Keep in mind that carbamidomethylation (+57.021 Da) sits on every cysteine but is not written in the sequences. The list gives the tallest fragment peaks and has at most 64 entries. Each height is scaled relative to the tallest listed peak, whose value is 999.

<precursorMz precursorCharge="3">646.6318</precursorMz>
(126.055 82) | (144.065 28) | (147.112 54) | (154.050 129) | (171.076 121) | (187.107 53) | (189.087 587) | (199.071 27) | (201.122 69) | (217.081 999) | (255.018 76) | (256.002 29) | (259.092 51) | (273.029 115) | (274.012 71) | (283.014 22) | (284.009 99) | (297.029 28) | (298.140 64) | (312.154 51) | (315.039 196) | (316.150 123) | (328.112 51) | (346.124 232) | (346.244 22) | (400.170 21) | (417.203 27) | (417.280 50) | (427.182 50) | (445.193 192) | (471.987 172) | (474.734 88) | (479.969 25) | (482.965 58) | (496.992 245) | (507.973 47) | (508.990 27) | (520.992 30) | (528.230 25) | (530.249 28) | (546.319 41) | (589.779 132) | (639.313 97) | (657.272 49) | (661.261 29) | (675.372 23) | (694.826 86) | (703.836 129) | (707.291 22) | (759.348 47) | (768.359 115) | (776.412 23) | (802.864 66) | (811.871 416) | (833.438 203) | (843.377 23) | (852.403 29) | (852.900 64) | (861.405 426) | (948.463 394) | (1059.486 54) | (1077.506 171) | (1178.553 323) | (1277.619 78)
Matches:
1. SEVSEEVTEN[Deamidated]GTEEAAKK (0.99)
Mods: deamidation on N10 | Molecular formula: C78H128N20O37 | Precursor error: -0.7 ppm | Bonds covered: 15 of 17 | Protein: DNA-directed RNA polymerase I subunit RPA43 (POLR1F, Q3B726) | Precursor neutral mass: 1936.874 Da | Order not fixed by the main ion series: S1-E2, A16-K17
Explained peaks: 147.11 = y1, 187.11 = internal VS, 189.09 = a2, 199.07 = b2-H2O, 201.12 = internal VT, 217.08 = b2, 259.09 = internal EE, 298.14 = b3-H2O, 316.15 = b3, 328.11 = internal SEE-H2O, 346.12 = internal SEE, 346.24 = y3, 417.28 = y4, 445.19 = internal EVSE, 474.73 = y9++, 530.25 = y10-H2O++, 546.32 = y5, 589.78 = y11++, 639.31 = y12++, 661.26 = b6, 675.37 = y6, 694.83 = y13-H2O++, 703.84 = y13++, 759.35 = y14-H2O++, 768.36 = y14++, 776.41 = y7, 802.86 = y15-H2O++, 811.87 = y15++, 833.44 = y8, 843.38 = b8-H2O, 852.40 = y16-H2O++, 852.90 = y16-NH3++, 861.41 = y16++, 948.46 = y9, 1059.49 = y10-H2O, 1077.51 = y10, 1178.55 = y11, 1277.62 = y12

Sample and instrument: The sample derives from Homo sapiens. Digested with trypsin. The spectra were recorded with HCD fragmentation.